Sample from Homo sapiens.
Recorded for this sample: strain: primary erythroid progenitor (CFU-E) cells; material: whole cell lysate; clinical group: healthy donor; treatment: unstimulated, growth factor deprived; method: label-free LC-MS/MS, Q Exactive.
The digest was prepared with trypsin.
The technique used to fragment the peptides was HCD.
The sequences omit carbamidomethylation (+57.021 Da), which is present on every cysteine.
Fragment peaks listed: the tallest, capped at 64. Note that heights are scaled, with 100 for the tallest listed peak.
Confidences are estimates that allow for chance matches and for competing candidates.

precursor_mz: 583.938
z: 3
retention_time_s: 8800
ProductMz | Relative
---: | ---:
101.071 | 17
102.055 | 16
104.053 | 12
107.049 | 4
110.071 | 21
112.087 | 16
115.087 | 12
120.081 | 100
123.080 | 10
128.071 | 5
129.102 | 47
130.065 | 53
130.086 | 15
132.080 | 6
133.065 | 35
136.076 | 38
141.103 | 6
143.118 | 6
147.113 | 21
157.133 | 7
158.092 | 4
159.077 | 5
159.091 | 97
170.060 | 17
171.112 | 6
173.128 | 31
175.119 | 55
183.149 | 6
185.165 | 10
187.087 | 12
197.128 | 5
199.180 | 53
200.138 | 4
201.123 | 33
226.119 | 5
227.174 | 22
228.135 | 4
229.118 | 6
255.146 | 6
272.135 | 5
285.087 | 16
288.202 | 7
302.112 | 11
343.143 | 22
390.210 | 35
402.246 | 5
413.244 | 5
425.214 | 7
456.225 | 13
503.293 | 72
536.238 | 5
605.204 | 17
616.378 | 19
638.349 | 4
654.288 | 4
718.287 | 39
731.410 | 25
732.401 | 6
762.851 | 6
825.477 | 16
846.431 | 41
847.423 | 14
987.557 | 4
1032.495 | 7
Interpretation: MDPM[Oxidation]NIWDDIITNR
Certainty: 0.60
Close rivals: M[Oxidation]DPMNIWDDIITNR, 0.35
The doubt is over which residue is modified.
Protein match: DNA-dependent protein kinase catalytic subunit (PRKDC, P78527); Precursor neutral mass: 1748.792 Da
Assignments (top candidate): 104.053 -> immonium M | 112.087 -> immonium R-NH3 | 158.092 -> y1-NH3 | 159.091 -> immonium W | 175.119 -> y1 | 272.135 -> y2-NH3 | 390.210 -> y3 | 503.293 -> y4 | 605.204 -> b5 | 616.378 -> y5 | 654.288 -> b6-CH4SO | 718.287 -> b6 | 731.410 -> y6 | 846.431 -> y7